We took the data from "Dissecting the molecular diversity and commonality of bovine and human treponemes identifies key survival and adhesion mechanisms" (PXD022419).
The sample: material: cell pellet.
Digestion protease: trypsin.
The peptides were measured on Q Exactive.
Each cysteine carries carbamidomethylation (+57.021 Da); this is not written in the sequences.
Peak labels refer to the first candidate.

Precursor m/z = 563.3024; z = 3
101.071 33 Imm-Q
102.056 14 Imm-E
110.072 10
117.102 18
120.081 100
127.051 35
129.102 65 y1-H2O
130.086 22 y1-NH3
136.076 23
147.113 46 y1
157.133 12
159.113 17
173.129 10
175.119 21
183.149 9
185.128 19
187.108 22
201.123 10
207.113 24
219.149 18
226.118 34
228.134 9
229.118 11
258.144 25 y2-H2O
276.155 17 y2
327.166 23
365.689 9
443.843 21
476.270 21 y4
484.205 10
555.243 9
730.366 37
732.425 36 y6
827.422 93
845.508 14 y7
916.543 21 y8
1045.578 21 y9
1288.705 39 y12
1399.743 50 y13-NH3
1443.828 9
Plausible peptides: {"GDVQGSVEALKQSLEK": "99%"}
Molecular formula: C71H122N20O27
Monoisotopic mass: 1686.8788 Da
Intensity explained: 41%
Bonds covered: 8 of 15
Measured neutral mass: 1686.885 Da
Stretches of unproven order: G1-Q4, G5-V7, K11-Q12, S13-L14